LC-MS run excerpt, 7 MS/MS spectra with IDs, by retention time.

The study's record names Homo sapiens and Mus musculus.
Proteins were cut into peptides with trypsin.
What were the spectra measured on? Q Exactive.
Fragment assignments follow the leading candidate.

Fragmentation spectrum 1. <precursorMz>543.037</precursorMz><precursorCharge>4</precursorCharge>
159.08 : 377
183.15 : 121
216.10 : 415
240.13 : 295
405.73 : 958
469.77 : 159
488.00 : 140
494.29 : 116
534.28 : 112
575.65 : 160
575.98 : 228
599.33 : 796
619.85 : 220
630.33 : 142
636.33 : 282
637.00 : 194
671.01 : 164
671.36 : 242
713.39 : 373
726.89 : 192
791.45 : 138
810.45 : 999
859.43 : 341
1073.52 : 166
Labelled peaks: y6 = 713.39, y7 = 810.45, y7++ = 405.73, y8++ = 469.77, y13++ = 726.89, y16+++ = 575.65, y17+++ = 599.33, y19+++ = 671.01, b2 = 159.08, int(SQ) = 216.10, int(PPSEKP) = 636.33, y16+++ isotope = 575.98
Hits:
#1 SASQAGSKSQAVEKPPSEKPR 90%
Modifications: none
From protein: Centromere protein V (CENPV, Q7Z7K6)
Taxon: Homo sapiens

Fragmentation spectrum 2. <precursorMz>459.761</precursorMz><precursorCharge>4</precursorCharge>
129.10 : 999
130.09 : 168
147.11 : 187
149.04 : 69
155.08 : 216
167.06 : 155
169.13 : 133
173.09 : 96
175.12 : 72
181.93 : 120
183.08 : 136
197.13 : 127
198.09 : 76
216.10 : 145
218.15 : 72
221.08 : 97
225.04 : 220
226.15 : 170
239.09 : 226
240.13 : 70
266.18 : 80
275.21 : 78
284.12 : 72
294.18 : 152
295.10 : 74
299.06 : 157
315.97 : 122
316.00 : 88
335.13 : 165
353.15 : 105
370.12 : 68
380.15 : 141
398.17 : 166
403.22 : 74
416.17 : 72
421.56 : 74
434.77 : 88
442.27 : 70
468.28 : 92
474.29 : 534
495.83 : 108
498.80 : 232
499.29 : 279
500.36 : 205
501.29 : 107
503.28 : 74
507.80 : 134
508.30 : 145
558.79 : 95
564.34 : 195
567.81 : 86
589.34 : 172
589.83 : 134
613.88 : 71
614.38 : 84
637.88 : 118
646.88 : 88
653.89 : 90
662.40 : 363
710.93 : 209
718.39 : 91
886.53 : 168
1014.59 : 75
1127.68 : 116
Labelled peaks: y1 = 147.11, y2 = 275.21, y4 = 500.36, y7 = 886.53, y8 = 1014.59, y8++ = 507.80, y9 = 1127.68, y9++ = 564.34, y10++ = 613.88, y11++ = 662.40, y12++ = 710.93, y12+++ = 474.29, b4 = 416.17, y1-H2O = 129.10, y1-NH3 = 130.09, y7-H2O++ = 434.77, y8-H2O++ = 498.80, y8-NH3++ = 499.29, y11-NH3++ = 653.89, b2-H2O = 183.08, b3-H2O = 284.12, b4-H2O = 398.17, a2 = 173.09, int(PPV) = 294.18, y8++ isotope = 508.30, y10++ isotope = 614.38
Hits:
#1 EATNPPVIQEEKPKKK 99%
Modifications: none
From protein: Protein disulfide-isomerase A3 (PDIA3, P30101)
Taxon: Homo sapiens

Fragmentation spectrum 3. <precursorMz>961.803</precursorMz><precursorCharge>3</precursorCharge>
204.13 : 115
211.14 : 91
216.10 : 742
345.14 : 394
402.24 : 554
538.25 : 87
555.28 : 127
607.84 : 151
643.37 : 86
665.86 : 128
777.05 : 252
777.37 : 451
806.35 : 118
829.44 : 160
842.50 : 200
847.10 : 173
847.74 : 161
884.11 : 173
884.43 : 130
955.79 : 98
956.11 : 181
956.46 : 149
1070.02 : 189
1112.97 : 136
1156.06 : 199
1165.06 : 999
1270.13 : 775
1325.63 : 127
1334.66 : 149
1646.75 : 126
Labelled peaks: y2 = 204.13, y4 = 402.24, y7 = 643.37, y9 = 829.44, y12++ = 607.84, y22++ = 1165.06, y24++ = 1270.13, y25++ = 1334.66, b2 = 216.10, b3 = 345.14, b5 = 555.28, y22-H2O++ = 1156.06, y25-H2O++ = 1325.63, b5-NH3 = 538.25, p-H2O+++ = 955.79, p-NH3+++ = 956.11, int(PI) = 211.14
Hits:
#1 SQEPIPDDQKVSDDDKEKGEGALPTGK 90%
Modifications: none
From protein: Protein LYRIC (MTDH, Q86UE4)
Taxon: Homo sapiens

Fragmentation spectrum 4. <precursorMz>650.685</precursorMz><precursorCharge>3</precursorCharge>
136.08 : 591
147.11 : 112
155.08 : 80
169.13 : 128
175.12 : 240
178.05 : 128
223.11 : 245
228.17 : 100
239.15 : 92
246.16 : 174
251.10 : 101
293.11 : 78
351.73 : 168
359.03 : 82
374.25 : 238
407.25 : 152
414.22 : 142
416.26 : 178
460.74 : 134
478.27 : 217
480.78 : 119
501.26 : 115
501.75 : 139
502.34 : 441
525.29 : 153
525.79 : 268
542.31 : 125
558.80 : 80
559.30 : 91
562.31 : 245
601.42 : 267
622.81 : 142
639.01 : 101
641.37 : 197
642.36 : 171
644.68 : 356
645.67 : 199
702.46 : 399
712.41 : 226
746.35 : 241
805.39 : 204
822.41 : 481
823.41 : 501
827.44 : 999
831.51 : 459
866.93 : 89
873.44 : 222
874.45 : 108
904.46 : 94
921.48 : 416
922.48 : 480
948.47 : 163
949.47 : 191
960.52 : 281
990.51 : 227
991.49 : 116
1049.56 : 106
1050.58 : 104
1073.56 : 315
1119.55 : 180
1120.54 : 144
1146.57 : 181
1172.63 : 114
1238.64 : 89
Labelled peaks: y1 = 175.12, y2 = 246.16, y3 = 374.25, y4 = 502.34, y5 = 601.42, y6 = 702.46, y6++ = 351.73, y7 = 831.51, y7++ = 416.26, y8++ = 480.78, y9++ = 562.31, y10 = 1238.64, b5 = 542.31, b6 = 641.37, b7 = 712.41, b8 = 827.44, b8++ = 414.22, b9 = 990.51, b10 = 1119.55, y7-H2O++ = 407.25, b2-NH3 = 239.15, p-H2O+++ = 644.68, int(VK) = 228.17, int(YE) = 293.11, imm(Y) = 136.08
Hits:
#1 VRQASVADYEETVKKAR 99%
Modifications: none
From protein: Alpha-aminoadipic semialdehyde dehydrogenase (ALDH7A1, P49419)
Taxon: Homo sapiens

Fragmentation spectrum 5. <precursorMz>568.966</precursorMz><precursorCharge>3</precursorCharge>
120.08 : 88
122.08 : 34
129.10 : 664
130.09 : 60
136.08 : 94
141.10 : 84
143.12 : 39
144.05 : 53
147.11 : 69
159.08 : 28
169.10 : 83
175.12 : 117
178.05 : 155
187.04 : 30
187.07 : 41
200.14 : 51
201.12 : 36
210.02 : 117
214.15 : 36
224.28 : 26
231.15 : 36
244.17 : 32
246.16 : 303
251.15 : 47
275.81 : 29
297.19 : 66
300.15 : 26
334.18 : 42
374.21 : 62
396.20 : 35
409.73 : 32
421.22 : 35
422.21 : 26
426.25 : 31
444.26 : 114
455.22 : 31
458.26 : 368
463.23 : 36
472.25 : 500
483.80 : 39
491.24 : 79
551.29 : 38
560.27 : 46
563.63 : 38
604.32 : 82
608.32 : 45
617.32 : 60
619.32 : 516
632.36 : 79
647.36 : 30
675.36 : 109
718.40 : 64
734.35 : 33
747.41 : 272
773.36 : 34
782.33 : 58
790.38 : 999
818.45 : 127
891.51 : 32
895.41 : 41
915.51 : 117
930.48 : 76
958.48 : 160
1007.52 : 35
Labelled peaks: y1 = 175.12, y2 = 246.16, y4 = 472.25, y5 = 619.32, y6 = 747.41, y6++ = 374.21, y7 = 818.45, y7++ = 409.73, y8 = 915.51, y8++ = 458.26, y10++ = 551.29, b4 = 491.24, b5 = 604.32, b6 = 675.36, b7 = 790.38, b9 = 958.48, b11++ = 617.32, y4-NH3 = 455.22, b7-NH3 = 773.36, b11-H2O++ = 608.32, a6 = 647.36, a9 = 930.48, int(PA-CO) = 141.10, int(AD-CO) = 159.08, int(PA) = 169.10, int(AD) = 187.07, int(AK) = 200.14, int(PAK) = 297.19, int(LAD) = 300.15, int(GYL) = 334.18, int(PAKF) = 444.26, imm(F) = 120.08, imm(Y) = 136.08
Hits:
#1 NRGYLADPAKFPEAR 99%
Modifications: none

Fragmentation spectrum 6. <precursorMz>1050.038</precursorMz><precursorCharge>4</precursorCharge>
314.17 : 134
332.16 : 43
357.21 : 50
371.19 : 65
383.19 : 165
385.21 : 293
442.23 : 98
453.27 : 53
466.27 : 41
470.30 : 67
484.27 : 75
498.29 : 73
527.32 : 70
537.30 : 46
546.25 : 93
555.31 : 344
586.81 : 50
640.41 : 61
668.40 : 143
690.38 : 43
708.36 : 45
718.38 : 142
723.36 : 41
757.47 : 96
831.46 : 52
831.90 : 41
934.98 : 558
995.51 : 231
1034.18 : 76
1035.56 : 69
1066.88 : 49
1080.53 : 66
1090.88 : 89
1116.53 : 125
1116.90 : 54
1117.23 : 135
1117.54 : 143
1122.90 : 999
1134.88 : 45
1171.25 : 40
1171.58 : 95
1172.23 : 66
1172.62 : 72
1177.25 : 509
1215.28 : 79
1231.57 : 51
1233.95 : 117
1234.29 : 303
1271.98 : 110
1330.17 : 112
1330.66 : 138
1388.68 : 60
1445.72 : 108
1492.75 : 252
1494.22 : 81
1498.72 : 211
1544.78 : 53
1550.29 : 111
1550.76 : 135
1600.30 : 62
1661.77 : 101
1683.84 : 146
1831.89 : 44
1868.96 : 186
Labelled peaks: y7 = 757.47, y9 = 1035.56, y10 = 1172.62, y10++ = 586.81, y12 = 1388.68, y13 = 1445.72, y13++ = 723.36, y14 = 1544.78, y17 = 1868.96, y17++ = 934.98, y24++ = 1330.17, y27++ = 1492.75, y27+++ = 995.51, y29+++ = 1066.88, y31++ = 1683.84, y31+++ = 1122.90, y32+++ = 1177.25, y34+++ = 1233.95, b4 = 385.21, b5 = 498.29, b6 = 555.31, b7 = 668.40, b8 = 831.46, y3-NH3 = 357.21, b6-H2O = 537.30, a5 = 470.30, a6 = 527.32, a7 = 640.41, int(IAE) = 314.17, int(YPA) = 332.16, int(AELG) = 371.19, int(PAVD) = 383.19, y34+++ isotope = 1234.29
Hits:
#1 AIAELGIYPAVDPLDSTSRIMDPNIVGSEHYDVARGVQK 90%
Modifications: none
From protein: ATP synthase F(1) complex subunit beta, mitochondrial (ATP5F1B, P06576)
Taxon: Homo sapiens

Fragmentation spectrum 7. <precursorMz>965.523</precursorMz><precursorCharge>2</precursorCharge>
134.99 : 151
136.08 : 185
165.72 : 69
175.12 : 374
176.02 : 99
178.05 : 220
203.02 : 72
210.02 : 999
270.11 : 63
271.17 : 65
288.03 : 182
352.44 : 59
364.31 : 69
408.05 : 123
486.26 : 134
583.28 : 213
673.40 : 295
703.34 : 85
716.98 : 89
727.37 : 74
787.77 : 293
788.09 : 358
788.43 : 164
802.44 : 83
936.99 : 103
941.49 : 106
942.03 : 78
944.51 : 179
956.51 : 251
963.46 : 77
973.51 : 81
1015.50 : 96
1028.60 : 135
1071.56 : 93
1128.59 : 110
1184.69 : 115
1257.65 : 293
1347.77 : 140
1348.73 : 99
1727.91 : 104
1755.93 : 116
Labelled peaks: y1 = 175.12, y7 = 673.40, y8 = 802.44, y10 = 1028.60, y12 = 1184.69, y13 = 1347.77, b5 = 583.28, b9 = 1015.50, b10 = 1128.59, b11 = 1257.65, b17 = 1755.93, y2-NH3 = 271.17, a17 = 1727.91, p-H2O++ = 956.51, imm(Y) = 136.08
Hits:
#1 (pyro)-QISRDYGVLLEGSGLALR 90%
Modifications: cyclisation to pyroglutamate on the N-terminus
From protein: Thioredoxin-dependent peroxide reductase, mitochondrial (PRDX3, P30048)
Taxon: Homo sapiens